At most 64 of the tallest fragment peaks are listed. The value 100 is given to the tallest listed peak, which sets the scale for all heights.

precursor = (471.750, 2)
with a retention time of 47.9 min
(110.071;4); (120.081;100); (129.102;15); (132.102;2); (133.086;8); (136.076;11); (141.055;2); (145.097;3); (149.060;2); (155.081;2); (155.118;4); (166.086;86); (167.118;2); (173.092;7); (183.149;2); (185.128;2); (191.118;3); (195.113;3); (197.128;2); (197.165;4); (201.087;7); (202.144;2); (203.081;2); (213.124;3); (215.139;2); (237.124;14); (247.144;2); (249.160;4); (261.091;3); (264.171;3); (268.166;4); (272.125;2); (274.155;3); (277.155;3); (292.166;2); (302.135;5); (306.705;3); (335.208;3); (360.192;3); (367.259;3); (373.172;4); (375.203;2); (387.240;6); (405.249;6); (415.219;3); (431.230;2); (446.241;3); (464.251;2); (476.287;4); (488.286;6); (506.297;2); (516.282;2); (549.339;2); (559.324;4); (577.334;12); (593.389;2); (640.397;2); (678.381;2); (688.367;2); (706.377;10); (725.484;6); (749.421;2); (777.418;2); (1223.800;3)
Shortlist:
1) KYLTAEAF - secure
Modified residues: none; Molecular formula: C45H67N9O13; Calculated monoisotopic mass: 941.4858 Da; Share of listed intensity explained: 75%; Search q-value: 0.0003; Organism: Homo sapiens; Observed mass: 941.485 Da
Labelled peaks:
mz,ion
166.086,y1
237.124,y2
292.166,b2
405.249,b3
506.297,b4
577.334,b5
706.377,b6
777.418,b7
274.155,b2-18
387.240,b3-18
488.286,b4-18
559.324,b5-18
688.367,b6-18
264.171,a2
549.339,a5
678.381,a6
749.421,a7
145.097,internal-TA-28
155.081,internal-TA-18
173.092,internal-TA
197.128,internal-LT-18
201.087,internal-AE
215.139,internal-LT
249.160,internal-YL-28
272.125,internal-AEA
277.155,internal-YL
302.135,internal-TAE
373.172,internal-TAEA
415.219,internal-LTAE
120.081,Imm-F
136.076,Imm-Y

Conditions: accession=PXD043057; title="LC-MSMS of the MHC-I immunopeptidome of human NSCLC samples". The analysed material came from Homo sapiens. Sample details: material: lung tumor tissue; clinical group: non-small cell lung carcinoma; extract: MHC class I immunoprecipitation (W6/32), eluted peptides. The peptides were analyzed without enzymatic digestion. Analysis was carried out on orbitrap.